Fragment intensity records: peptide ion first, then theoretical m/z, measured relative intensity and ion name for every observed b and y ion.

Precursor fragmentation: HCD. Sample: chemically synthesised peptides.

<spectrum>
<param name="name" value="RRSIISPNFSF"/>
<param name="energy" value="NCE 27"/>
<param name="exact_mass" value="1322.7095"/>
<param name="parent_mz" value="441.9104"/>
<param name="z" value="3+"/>
<mz>166.0863 253.1183 313.7085 357.2245 400.1867 405.7509 462.7723 536.3065 579.8226 626.4097 713.4417 924.5374</mz>
<RelativeIntensity>379 153 10 107 3 6 1000 504 485 6 4 31</RelativeIntensity>
<ann>"y(1)" "y(2)" "b(5)^2" "b(6)^2" "y(3)" "b(7)^2" "b(8)^2" "b(9)^2" "b(10)^2" "b(5)" "b(6)" "b(8)"</ann>
</spectrum>

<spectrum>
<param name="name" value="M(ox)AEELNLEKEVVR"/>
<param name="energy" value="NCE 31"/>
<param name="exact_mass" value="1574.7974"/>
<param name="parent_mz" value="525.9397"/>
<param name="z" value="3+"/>
<mz>175.1190 219.0798 274.1874 315.7003 348.1224 373.2558 380.2216 436.7636 477.1650 493.7851 502.2984 550.3271 590.2490 614.8484 630.3933 679.3698 704.2920 714.8883 759.4359 817.3760 872.5200 986.5629 1099.6470</mz>
<RelativeIntensity>284 256 101 122 112 191 55 129 46 364 525 449 21 508 417 1000 19 572 340 18 150 118 30</RelativeIntensity>
<ann>"y(1)" "b(2)" "y(2)" "y(5)^2" "b(3)" "y(3)" "y(6)^2" "y(7)^2" "b(4)" "y(8)^2" "y(4)" "y(9)^2" "b(5)" "y(10)^2" "y(5)" "y(11)^2" "b(6)" "y(12)^2" "y(6)" "b(7)" "y(7)" "y(8)" "y(9)"</ann>
</spectrum>

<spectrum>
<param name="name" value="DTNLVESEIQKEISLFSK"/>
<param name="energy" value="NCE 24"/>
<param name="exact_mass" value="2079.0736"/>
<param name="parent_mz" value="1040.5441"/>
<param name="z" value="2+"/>
<mz>147.1128 217.0819 234.1448 331.1248 381.2133 444.2089 494.2973 543.2773 581.3293 672.3199 693.8410 694.4134 704.8878 750.3831 759.3519 769.4091 793.8990 818.9432 823.4560 850.4411 875.4853 888.3945 923.9753 932.5068 951.5510 967.4913 983.0306 1001.4786 1079.6095 1129.5371 1192.6936 1257.6321 1321.7362 1386.6747 1408.7682 1499.7588 1537.8108 1586.7908 1636.8793 1699.8749 1846.9432</mz>
<RelativeIntensity>146 48 756 581 780 1000 236 689 773 332 55 229 105 111 116 187 159 244 305 88 192 168 146 372 261 163 740 287 453 68 419 58 123 154 501 368 685 84 334 143 127</RelativeIntensity>
<ann>"y(1)" "b(2)" "y(2)" "b(3)" "y(3)" "b(4)" "y(4)" "b(5)" "y(5)" "b(6)" "b(12)^2" "y(6)" "y(12)^2" "b(13)^2" "b(7)" "y(13)^2" "b(14)^2" "y(14)^2" "y(7)" "b(15)^2" "y(15)^2" "b(8)" "b(16)^2" "y(16)^2" "y(8)" "b(17)^2" "y(17)^2" "b(9)" "y(9)" "b(10)" "y(10)" "b(11)" "y(11)" "b(12)" "y(12)" "b(13)" "y(13)" "b(14)" "y(14)" "b(15)" "b(16)"</ann>
</spectrum>

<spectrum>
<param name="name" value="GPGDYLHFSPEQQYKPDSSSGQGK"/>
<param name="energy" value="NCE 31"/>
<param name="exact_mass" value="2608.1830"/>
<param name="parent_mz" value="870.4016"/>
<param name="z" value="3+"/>
<mz>147.1128 155.0815 204.1343 212.1030 327.1299 332.1928 389.2143 431.6987 476.2463 490.1932 495.7462 536.2484 563.2784 577.2778 600.7697 603.2773 650.3104 664.7990 705.3364 728.8282 740.3362 765.3373 810.3599 818.3841 861.9001 862.3901 874.4073 887.4046 935.4343 974.4366 980.4472 990.4850 1003.9637 1060.5059 1067.4792 1142.0375 1153.5483 1199.5509 1200.5320 1203.5353 1228.0616 1281.6069 1328.5906 1409.6655 1456.6492 1619.7125 1635.7609</mz>
<RelativeIntensity>47 53 153 26 140 23 64 27 55 60 69 13 44 17 32 49 134 67 50 82 158 42 55 150 164 1000 43 126 144 183 20 132 198 60 12 30 100 12 75 24 25 21 62 13 89 59 21</RelativeIntensity>
<ann>"y(1)" "b(2)" "y(2)" "b(3)" "b(4)" "y(3)" "y(4)" "y(9)^2" "y(5)" "b(5)" "y(10)^2" "b(10)^2" "y(6)" "y(11)^2" "b(11)^2" "b(6)" "y(7)" "b(12)^2" "y(13)^2" "b(13)^2" "b(7)" "y(8)" "b(14)^2" "y(15)^2" "y(16)^2" "y(9)" "b(15)^2" "b(8)" "y(17)^2" "b(9)" "b(17)^2" "y(10)" "y(18)^2" "y(19)^2" "b(19)^2" "y(20)^2" "y(11)" "y(21)^2" "b(11)" "b(22)^2" "y(22)^2" "y(12)" "b(12)" "y(13)" "b(13)" "b(14)" "y(15)"</ann>
</spectrum>